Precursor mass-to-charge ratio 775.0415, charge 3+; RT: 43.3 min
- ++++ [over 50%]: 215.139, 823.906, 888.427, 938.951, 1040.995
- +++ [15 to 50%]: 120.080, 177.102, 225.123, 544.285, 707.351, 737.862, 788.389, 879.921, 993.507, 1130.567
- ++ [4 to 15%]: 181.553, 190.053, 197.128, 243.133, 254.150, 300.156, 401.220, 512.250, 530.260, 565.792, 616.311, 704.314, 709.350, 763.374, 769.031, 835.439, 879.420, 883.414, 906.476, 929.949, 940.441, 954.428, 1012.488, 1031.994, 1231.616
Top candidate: ELGFTEATGWTHSAKYGPGTGR
Conf.: secure, 99%
Modified residues: none
Calculated monoisotopic mass: 2322.1029 Da
Mass error: -0.1 ppm
Backbone bonds with an ion: 15 of 21
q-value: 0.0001
Neutral mass: 2322.103 Da
Order not shown by the fragments: E1-L2, G17-R22
Fragment matches:
m/z 120.080: F immonium
m/z 215.139: a2
m/z 225.123: b2-H2O
m/z 243.133: b2
m/z 300.156: b3
m/z 530.260: b5-H2O
m/z 544.285: y6
m/z 565.792: y11++
m/z 616.311: y12++
m/z 707.351: y7
m/z 709.350: y13++
m/z 737.862: y14++
m/z 769.031: prec-H2O+++
m/z 788.389: y15++
m/z 823.906: y16++
m/z 835.439: y8
m/z 879.420: y17-H2O++
m/z 879.921: y17-NH3++
m/z 888.427: y17++
m/z 906.476: y9
m/z 929.949: y18-H2O++
m/z 938.951: y18++
m/z 993.507: y10
m/z 1012.488: y19++
m/z 1031.994: y20-H2O++
m/z 1040.995: y20++
m/z 1130.567: y11
m/z 1231.616: y12

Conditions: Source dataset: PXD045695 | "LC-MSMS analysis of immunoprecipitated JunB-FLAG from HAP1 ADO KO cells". Sample: Homo sapiens. The study asks whether N-terminal cysteine proteins are acetylated by NatA or oxidised by the oxygen-sensing enzyme ADO. Here, FLAG-tagged JunB was immunoprecipitated from ADO knockout HAP1 cells treated with control siRNA or siRNA against NAA10 or NAA20, with two biological replicates each. The JunB N-terminal acetylation status was then determined by LC-MS/MS. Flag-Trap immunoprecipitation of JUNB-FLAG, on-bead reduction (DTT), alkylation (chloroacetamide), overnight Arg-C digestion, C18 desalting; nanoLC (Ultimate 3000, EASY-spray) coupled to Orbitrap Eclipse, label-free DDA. Fragmentation was carried out by HCD, with Orbitrap Eclipse as the instrument.